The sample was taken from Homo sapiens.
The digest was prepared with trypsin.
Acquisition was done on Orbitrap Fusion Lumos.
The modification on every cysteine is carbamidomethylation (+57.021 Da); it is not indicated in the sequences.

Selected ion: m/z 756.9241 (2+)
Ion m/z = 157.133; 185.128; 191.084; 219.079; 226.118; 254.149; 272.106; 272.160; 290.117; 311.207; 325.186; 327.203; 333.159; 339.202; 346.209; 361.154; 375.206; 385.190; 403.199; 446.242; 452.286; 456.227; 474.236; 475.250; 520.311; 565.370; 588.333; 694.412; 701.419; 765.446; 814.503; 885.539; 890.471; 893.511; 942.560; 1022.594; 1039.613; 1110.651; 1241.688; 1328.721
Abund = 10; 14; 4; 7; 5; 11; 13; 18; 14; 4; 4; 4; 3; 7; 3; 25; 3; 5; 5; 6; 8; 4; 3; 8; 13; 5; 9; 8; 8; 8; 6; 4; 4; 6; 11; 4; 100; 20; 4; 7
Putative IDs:
1. IASMAPGALLLEAQK, probability 0.99
Mass error: -3.0 ppm; Intensity explained: 90%; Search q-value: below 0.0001; From protein: Vacuolar protein sorting-associated protein 16 homolog (VPS16, Q9H269); Residues: 340-354; Residues the ladder does not order: I1-A2, A13-K15
Annotated peaks:
y3+	346.209
y4+	475.250
y5+	588.333
y6+	701.419
y7+	814.503
y8+	885.539
y9+	942.560
y10+	1039.613
y10++	520.311
y11+	1110.651
y12+	1241.688
y13+	1328.721
b2+	185.128
b3+	272.160
b4+	403.199
b5+	474.236
y10-NH3+	1022.594
b3-H2O+	254.149
b4-H2O+	385.190
b5-H2O+	456.227
a2+	157.133
a4+	375.206
a5+	446.242
int(SM-CO)	191.084
int(SM)	219.079
int(APG)	226.118
int(ASM-H2O)	272.106
int(ASM)	290.117
int(PGAL)	339.202
int(ASMA)	361.154
int(PGALL)	452.286
int(PGALLL)	565.370